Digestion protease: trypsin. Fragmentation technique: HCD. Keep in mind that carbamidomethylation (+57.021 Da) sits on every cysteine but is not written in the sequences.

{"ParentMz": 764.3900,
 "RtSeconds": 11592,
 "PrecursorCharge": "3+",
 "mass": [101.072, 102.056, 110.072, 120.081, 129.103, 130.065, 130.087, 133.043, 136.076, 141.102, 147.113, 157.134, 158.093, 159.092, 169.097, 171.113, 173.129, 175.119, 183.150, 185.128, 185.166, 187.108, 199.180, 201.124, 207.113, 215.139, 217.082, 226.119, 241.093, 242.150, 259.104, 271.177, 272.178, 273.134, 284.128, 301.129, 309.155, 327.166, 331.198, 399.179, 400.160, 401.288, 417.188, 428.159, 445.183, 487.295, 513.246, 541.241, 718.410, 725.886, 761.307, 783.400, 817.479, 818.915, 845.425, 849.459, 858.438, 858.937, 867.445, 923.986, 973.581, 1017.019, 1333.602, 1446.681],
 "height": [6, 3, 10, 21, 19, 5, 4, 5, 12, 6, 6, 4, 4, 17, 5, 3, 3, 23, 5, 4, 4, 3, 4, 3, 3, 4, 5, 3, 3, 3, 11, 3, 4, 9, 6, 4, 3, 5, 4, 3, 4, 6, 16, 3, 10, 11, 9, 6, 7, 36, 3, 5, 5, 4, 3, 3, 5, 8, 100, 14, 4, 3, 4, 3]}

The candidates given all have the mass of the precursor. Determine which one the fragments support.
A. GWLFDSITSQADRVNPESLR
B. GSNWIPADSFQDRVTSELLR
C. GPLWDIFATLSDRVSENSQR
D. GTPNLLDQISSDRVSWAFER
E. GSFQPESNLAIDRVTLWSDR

Pick B, GSNWIPADSFQDRVTSELLR.

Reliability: 90%
Peaks accounted for: y1 at 175.119, y3 at 401.288, y6 at 718.410, y7 at 817.479, y8 at 973.581, y8 2+ at 487.295, y12 2+ at 725.886, y13 2+ at 783.400, y14 2+ at 818.915, y15 2+ at 867.445, y16 2+ at 923.986, y17 2+ at 1017.019, b3 at 259.104, b4 at 445.183, y1-NH3 at 158.093, y2-NH3 at 271.177, y15-H2O 2+ at 858.438, y15-NH3 2+ at 858.937, b3-H2O at 241.093, b4-NH3 at 428.159, b5-NH3 at 541.241, a4 at 417.188, int(PA-CO) at 141.102, int(PA) at 169.097, int(VT-CO) at 173.129, int(VT) at 201.124, int(SE) at 217.082, int(NW-CO) at 273.134, int(NW) at 301.129, Q immonium at 101.072, E immonium at 102.056, F immonium at 120.081, W immonium at 159.092